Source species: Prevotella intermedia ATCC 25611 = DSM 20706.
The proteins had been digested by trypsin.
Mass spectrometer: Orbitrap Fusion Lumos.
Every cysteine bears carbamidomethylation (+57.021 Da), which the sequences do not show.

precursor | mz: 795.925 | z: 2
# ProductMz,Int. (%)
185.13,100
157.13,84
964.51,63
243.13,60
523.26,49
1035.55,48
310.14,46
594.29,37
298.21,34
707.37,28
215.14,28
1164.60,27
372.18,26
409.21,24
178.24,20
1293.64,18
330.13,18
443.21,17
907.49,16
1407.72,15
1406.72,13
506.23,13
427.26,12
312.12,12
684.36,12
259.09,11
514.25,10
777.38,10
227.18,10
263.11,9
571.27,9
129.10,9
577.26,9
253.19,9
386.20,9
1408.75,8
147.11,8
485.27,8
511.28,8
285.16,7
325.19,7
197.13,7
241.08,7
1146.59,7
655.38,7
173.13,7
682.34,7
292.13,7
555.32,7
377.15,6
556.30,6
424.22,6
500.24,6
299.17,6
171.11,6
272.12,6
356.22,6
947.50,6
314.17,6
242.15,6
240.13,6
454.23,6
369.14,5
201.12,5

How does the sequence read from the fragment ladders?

Precursor m/z 795.925 at 2+ works out to 1589.835 Da neutral mass.

From a start of water plus a proton (19.018), the y ions read from the C-terminal end:
y1 147.11: +128.09 = K
y2 310.14: +163.03 = M(+31.99)
y3 409.21: +99.07 = V
y4 523.26: +114.05 = N
y5 594.29: +71.03 = A
y6 707.37: +113.08 = L/I
y8 907.49: +200.12 = a gap, perhaps L/I + S, or T + V
y9 964.51: +57.02 = G
y10 1035.55: +71.04 = A
y11 1164.60: +129.05 = E
y12 1293.64: +129.04 = E
y13 1406.72: +113.08 = L/I
What is left from the last y ion to MH+: 184.12 = a gap, perhaps A + L/I

Reading the b ions from the N-terminus, with a proton (1.007) as the start:
b2 185.13: +184.12 = a gap, perhaps A + L/I
b3 298.21: +113.08 = L/I
b4 427.26: +129.05 = E
b5 556.30: +129.04 = E
b? 684.36: +128.06 = a gap, perhaps Q, or A + G

These singly charged ions give only part of the sequence: <184.12>LEEAG<200.12>LANVM(+31.99)K. Mass does not tell L from I, so L stands for either.

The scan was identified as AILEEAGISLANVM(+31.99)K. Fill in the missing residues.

AI weighs 184.121, for the gap of 184.12.
IS weighs 200.116, for the gap of 200.12.
Total: 1589.833 Da calculated, 1589.835 Da from the precursor.

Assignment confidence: good, 90%
Peak annotations: [(129.10, "y1-18"), (147.11, "y1"), (157.13, "a2"), (171.11, "int. GI"), (173.13, "int. IS-28"), (185.13, "b2"), (201.12, "int. IS"), (215.14, "int. LE-28"), (227.18, "int. IL"), (241.08, "int. EE-18"), (242.15, "int. AGI"), (243.13, "int. LE"), (259.09, "int. EE"), (263.11, "int. VM(+31.99)"), (285.16, "int. ANV"), (292.13, "y2-18"), (298.21, "b3"), (299.17, "int. LAN"), (310.14, "y2"), (312.12, "int. EEA-18"), (330.13, "int. EEA"), (356.22, "int. ILE"), (372.18, "int. LEE"), (377.15, "int. NVM(+31.99)"), (386.20, "int. SLAN"), (409.21, "y3"), (427.26, "b4"), (443.21, "int. LEEA"), (506.23, "y4-17"), (523.26, "y4"), (556.30, "b5"), (577.26, "y5-17"), (594.29, "y5"), (684.36, "b7"), (707.37, "y6"), (777.38, "y7-17"), (907.49, "y8"), (964.51, "y9"), (1035.55, "y10"), (1146.59, "y11-18"), (1164.60, "y11"), (1293.64, "y12"), (1406.72, "y13"), (1407.72, "y13 isotope")]